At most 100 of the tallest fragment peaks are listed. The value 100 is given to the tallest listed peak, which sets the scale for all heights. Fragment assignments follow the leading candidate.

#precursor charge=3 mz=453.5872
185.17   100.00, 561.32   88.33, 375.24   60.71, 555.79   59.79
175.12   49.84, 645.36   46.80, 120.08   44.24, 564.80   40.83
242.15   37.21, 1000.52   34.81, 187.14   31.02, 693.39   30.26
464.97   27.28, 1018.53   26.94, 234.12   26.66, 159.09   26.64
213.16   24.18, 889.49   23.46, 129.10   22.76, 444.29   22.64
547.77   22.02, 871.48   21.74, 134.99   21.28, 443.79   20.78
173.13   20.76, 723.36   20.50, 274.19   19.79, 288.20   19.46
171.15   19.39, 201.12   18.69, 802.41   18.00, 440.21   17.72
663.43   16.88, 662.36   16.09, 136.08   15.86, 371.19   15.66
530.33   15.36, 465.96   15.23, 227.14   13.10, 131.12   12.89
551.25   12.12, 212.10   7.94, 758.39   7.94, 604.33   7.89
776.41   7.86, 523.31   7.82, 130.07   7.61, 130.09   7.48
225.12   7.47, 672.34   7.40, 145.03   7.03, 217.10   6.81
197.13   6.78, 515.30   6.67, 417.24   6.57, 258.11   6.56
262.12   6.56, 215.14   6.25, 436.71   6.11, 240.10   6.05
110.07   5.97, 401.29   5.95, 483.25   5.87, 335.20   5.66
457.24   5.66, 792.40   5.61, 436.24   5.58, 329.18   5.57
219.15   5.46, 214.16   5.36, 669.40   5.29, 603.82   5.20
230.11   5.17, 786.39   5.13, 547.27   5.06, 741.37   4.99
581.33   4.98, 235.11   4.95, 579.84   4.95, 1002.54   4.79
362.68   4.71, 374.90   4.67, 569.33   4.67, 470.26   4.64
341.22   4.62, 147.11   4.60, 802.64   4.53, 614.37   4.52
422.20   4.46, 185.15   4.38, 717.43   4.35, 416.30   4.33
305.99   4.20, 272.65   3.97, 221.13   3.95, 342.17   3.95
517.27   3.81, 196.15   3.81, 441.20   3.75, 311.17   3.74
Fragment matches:
175.12 y1 +R
274.19 y2 +V
375.24 y3 +T
561.32 y4 +W
776.41 y6 +SQ
889.49 y7 +L
1018.53 y8 +E
213.16 b2 +VL
341.22 b3 +Q
470.26 b4 +E
272.65 y4-NH3++
758.39 y6-H2O
871.48 y7-H2O
436.24 y7-H2O++
1000.52 y8-H2O
564.80 y9-H2O++
185.17 a2
329.18 int. LSQ
371.19 int. LQE
159.09 Imm-W
Best hit: VLQELSQWTVR - 99%
Modifications: none; Molecular formula: C61H99N17O18; Share of listed intensity explained: 38%; Bonds covered: 8 of 10; Source protein: Ciliary neurotrophic factor (CNTF, P26441); Residues: 161-171; Protein's organism: Homo sapiens; Order taken from the database: V1-L2, S6-Q7

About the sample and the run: The sample was sourced from Homo sapiens. The peptides result from digestion with trypsin. Acquired with HCD fragmentation.